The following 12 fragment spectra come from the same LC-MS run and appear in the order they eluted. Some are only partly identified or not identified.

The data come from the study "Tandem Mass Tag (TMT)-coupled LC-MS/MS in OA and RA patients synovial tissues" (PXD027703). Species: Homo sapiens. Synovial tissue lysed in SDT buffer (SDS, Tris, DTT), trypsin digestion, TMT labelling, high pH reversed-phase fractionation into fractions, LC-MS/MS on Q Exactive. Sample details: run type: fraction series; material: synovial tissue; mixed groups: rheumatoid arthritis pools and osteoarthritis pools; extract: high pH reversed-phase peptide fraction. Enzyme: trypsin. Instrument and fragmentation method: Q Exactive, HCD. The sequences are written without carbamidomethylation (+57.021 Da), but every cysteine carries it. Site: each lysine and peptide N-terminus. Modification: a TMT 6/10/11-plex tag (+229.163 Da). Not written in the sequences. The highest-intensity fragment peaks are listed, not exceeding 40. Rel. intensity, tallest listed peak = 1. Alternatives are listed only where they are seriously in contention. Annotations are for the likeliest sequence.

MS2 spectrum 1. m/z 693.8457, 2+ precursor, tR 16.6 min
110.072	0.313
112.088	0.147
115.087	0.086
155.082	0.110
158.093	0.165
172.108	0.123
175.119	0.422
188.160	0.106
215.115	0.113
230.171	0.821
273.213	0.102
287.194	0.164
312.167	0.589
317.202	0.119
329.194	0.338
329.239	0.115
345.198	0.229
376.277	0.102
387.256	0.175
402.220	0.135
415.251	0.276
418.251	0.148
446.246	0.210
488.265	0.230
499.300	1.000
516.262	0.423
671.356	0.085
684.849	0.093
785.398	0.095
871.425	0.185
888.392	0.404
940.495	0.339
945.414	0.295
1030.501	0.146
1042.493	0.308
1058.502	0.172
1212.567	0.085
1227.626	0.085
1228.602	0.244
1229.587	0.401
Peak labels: 175.119 (y1), 329.194 (y3), 499.300 (y5), 871.425 (y9), 1042.493 (y11), 345.198 (b1), 402.220 (b2), 516.262 (b3), 888.392 (b7), 945.414 (b8), 1058.502 (b9), 1212.567 (b11), 158.093 (y1-NH3), 215.115 (y2-NH3), 312.167 (y3-NH3), 317.202 (a1), 488.265 (a3), 1030.501 (a9), 155.082 (internal PG), 112.088 (Imm-R-NH3), 230.171 (whole tag)
Proposed peptide: DGNP[Oxidation]GSDGLPGR (confidence 70%); or other (confidence 30%)

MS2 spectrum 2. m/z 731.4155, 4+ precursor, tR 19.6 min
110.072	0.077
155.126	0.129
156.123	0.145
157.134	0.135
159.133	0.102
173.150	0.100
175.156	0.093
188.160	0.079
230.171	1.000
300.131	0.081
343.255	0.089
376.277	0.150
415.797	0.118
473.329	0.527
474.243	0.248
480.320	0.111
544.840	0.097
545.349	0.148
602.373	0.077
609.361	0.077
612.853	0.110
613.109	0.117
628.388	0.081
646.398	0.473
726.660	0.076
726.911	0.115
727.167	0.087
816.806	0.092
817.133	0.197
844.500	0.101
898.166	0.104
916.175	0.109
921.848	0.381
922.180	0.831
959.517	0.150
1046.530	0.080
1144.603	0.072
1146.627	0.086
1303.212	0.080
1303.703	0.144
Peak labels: 376.277 (y1), 473.329 (y2), 415.797 (y3^2), 480.320 (y4^2), 544.840 (y5^2), 609.361 (y6^2), 816.806 (y12^3), 612.853 (y12^4), 474.243 (b2), 1046.530 (b11^2), 726.660 (p-H2O^4), 726.911 (p-NH3^4), 230.171 (whole tag), 613.109 (y12^4 isotope), 727.167 (p-NH3^4 isotope)
Proposed peptide: EDKEKEEEEEEKPK isolated at M+1 (confidence 99%)

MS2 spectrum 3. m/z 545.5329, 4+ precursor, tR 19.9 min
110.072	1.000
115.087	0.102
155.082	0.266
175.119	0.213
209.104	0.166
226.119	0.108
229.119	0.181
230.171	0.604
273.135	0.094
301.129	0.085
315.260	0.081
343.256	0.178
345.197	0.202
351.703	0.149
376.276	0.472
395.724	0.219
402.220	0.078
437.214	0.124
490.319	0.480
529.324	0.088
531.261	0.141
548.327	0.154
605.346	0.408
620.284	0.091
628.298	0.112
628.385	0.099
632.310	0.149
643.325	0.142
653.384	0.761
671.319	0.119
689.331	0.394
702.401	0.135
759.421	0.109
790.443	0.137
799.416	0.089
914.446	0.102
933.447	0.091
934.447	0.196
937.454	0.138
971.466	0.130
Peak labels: 376.276 (y1), 548.327 (y3), 605.346 (y4), 702.401 (y5), 351.703 (y5^2), 759.421 (y6), 345.197 (b1), 402.220 (b2), 531.261 (b3), 632.310 (b4), 689.331 (b5), 914.446 (b7), 971.466 (b8), 671.319 (b5-H2O), 230.171 (whole tag)
Proposed peptide: N[Deamidated]GETGPQGPPGPTGPGGDK (confidence 99%)

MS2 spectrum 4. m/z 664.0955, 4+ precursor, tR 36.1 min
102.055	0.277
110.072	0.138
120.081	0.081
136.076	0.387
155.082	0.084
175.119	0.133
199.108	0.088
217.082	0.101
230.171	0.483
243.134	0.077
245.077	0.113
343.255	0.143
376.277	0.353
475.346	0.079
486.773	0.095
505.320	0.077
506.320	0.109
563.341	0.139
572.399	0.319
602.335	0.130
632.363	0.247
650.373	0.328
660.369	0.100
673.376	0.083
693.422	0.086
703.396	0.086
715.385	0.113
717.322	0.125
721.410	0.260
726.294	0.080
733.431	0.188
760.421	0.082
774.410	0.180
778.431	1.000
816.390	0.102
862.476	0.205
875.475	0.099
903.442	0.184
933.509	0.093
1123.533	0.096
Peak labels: 376.277 (y1), 475.346 (y2), 572.399 (y3), 875.475 (y14^2), 660.369 (b4), 774.410 (b5), 903.442 (b6), 1123.533 (b8), 632.363 (a4), 102.055 (Imm-E), 136.076 (Imm-Y), 230.171 (whole tag)
Proposed peptide: VMAENEYGIGEPTETTEPVK isolated at M+1 (confidence 90%)

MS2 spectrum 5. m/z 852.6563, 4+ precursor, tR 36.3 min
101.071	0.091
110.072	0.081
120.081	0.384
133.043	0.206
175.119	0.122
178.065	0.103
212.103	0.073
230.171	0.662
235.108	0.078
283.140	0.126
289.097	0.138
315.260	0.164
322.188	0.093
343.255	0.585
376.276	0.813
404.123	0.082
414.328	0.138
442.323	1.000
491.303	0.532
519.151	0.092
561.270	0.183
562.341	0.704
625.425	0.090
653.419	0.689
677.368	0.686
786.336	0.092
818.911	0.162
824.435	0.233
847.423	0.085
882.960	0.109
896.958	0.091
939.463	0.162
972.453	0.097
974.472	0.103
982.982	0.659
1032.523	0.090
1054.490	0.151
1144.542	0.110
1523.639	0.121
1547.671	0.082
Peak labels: 376.276 (y1), 491.303 (y2), 562.341 (y3), 677.368 (y4), 824.435 (y5), 939.463 (y6), 1054.490 (y7), 343.255 (b1), 442.323 (b2), 653.419 (b4), 818.911 (b13^2), 847.423 (b14^2), 896.958 (b15^2), 982.982 (b17^2), 1032.523 (b18^2), 974.472 (b17-NH3^2), 315.260 (a1), 414.328 (a2), 625.425 (a4), 212.103 (internal PN), 283.140 (internal PGQ), 289.097 (internal CQ), 404.123 (internal CQD), 519.151 (internal CQDD), 101.071 (Imm-Q), 120.081 (Imm-F), 133.043 (Imm-C(cam)), 230.171 (whole tag)
Proposed peptide: LVPNPGQEDADRDGVGDVCQDDFDADK isolated at M+2 (confidence 98%)

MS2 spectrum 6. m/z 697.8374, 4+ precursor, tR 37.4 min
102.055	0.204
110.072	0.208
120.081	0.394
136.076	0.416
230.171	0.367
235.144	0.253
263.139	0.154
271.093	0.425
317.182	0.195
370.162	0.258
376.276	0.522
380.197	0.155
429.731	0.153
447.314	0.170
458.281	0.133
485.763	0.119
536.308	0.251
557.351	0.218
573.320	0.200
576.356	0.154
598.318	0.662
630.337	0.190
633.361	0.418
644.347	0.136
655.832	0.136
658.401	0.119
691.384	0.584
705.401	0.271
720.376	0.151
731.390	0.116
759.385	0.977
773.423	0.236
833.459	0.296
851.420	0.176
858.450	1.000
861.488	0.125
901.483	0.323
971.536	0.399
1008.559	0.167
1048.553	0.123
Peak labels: 376.276 (y1), 536.308 (y2), 633.361 (y3), 317.182 (y3^2), 458.281 (b2), 557.351 (b3), 658.401 (b4), 773.423 (b5), 901.483 (b6), 1048.553 (b7), 102.055 (Imm-E), 120.081 (Imm-F), 230.171 (whole tag)
Proposed peptide: EVVTDQFLCSGTQEDESPCK isolated at M+1 (confidence 90%)

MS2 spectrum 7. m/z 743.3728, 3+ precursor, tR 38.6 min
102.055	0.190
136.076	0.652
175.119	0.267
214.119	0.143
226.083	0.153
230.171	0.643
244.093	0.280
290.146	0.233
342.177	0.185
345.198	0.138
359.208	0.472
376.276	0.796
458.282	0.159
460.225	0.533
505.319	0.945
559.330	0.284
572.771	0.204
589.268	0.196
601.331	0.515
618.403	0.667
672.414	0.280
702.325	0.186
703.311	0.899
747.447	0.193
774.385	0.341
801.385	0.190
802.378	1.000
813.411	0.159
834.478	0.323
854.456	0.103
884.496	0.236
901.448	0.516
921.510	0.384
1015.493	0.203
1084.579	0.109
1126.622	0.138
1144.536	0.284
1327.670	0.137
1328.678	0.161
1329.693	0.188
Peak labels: 376.276 (y1), 505.319 (y2), 618.403 (y3), 747.447 (y4), 834.478 (y5), 921.510 (y6), 1084.579 (y7), 1327.670 (y9), 345.198 (b1), 460.225 (b2), 589.268 (b3), 703.311 (b4), 802.378 (b5), 901.448 (b6), 1015.493 (b7), 1144.536 (b8), 774.385 (a5), 214.119 (internal NV), 226.083 (internal EN-H2O), 244.093 (internal EN), 102.055 (Imm-E), 136.076 (Imm-Y), 230.171 (whole tag), 1328.678 (y9 isotope), 1329.693 (y9 2nd isotope)
Proposed peptide: DN[Deamidated]ENVVNEYSSELEK (confidence 99%)

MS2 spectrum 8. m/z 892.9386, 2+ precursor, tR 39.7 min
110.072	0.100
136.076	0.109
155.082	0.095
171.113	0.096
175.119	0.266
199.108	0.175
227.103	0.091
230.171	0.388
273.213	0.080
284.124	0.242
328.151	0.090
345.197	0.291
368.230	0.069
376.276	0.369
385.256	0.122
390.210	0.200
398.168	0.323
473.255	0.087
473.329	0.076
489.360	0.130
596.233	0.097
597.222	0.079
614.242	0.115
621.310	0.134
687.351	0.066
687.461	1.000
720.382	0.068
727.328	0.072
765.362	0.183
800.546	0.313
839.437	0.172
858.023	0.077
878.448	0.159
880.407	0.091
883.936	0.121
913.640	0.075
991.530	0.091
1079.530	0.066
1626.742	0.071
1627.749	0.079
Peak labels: 175.119 (y1), 385.256 (y3), 345.197 (b1), 621.310 (b3), 720.382 (b4), 880.407 (b5), 368.230 (y3-NH3), 136.076 (Imm-Y), 230.171 (whole tag)
Proposed peptide: DFEVCYPEEPLR isolated at M+2 (confidence 99%)

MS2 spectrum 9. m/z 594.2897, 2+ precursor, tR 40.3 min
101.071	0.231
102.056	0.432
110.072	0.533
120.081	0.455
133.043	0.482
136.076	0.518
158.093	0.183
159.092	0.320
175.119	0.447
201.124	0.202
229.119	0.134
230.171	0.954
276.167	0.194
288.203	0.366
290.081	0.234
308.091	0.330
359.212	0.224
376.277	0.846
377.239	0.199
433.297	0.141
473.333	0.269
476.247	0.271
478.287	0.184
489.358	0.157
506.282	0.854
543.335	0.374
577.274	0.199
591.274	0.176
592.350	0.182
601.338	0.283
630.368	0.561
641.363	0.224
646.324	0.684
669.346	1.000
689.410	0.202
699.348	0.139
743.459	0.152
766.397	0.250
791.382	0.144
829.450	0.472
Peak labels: 308.091 (y2), 377.239 (b1), 506.282 (b2), 669.346 (b3), 766.397 (b4), 290.081 (y2-H2O), 478.287 (a2), 102.056 (Imm-E), 120.081 (Imm-F), 133.043 (Imm-C(cam)), 136.076 (Imm-Y), 230.171 (whole tag)
Proposed peptide: FEYPICE isolated at M+1 (confidence 95%)

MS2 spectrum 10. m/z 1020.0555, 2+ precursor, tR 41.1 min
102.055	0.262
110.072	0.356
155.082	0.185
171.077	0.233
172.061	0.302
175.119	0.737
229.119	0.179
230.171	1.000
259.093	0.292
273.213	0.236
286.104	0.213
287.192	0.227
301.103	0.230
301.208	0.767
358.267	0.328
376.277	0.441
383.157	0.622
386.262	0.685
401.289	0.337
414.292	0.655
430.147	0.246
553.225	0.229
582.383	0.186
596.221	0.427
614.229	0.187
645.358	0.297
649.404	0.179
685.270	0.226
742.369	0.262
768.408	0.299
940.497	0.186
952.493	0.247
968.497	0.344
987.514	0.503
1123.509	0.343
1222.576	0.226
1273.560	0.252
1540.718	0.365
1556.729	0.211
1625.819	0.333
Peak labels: 175.119 (y1), 401.289 (y3), 645.358 (y5), 987.514 (y8), 1625.819 (y14), 301.208 (b1), 414.292 (b2), 582.383 (b4), 742.369 (y6-H2O), 273.213 (a1), 102.055 (Imm-E), 230.171 (whole tag)
Proposed peptide: ALPAVQQN[Deamidated]NLDEDLIR (confidence 80%); or other (confidence 20%)

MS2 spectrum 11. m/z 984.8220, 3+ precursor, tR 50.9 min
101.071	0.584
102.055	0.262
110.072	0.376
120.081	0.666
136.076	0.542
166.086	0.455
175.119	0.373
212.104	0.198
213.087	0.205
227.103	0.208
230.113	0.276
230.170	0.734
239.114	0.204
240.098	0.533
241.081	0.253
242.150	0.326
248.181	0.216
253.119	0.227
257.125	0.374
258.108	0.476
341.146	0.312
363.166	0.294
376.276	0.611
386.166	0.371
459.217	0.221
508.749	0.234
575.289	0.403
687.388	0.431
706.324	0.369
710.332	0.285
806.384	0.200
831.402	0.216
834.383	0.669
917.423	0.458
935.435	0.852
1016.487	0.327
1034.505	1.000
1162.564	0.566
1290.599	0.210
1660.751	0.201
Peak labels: 166.086 (y1), 253.119 (y2), 575.289 (b3), 706.324 (b4), 834.383 (b5), 935.435 (b6), 1034.505 (b7), 1162.564 (b8), 363.166 (y3-H2O), 917.423 (b6-H2O), 1016.487 (b7-H2O), 212.104 (internal QT-H2O), 230.113 (internal QT), 240.098 (internal QE-H2O), 242.150 (internal QL), 257.125 (internal QQ), 258.108 (internal QE), 386.166 (internal QQE), 101.071 (Imm-Q), 102.055 (Imm-E), 120.081 (Imm-F), 230.170 (whole tag)
Proposed peptide: SEEMQTVQQEQLLQETQALQQSF (confidence 90%)

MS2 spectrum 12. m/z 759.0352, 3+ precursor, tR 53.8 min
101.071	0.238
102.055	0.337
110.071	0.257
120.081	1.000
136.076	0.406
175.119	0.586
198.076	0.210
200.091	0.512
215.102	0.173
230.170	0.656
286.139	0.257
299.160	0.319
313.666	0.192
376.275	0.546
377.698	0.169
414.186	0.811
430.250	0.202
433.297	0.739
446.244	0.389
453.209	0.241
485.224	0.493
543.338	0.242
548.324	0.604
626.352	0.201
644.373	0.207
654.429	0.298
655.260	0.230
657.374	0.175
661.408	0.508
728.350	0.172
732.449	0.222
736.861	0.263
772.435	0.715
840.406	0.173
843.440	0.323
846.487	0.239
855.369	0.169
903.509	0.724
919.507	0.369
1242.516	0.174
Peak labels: 175.119 (y1), 453.209 (y3), 655.260 (y5), 855.369 (y7), 1242.516 (y10), 430.250 (b2), 543.338 (b3), 644.373 (b4), 772.435 (b5), 919.507 (b6), 101.071 (Imm-Q), 102.055 (Imm-E), 120.081 (Imm-F), 136.076 (Imm-Y), 230.170 (whole tag)
Proposed peptide: EALTQFIEEESLSDYDR isolated at M+1 (confidence 99%)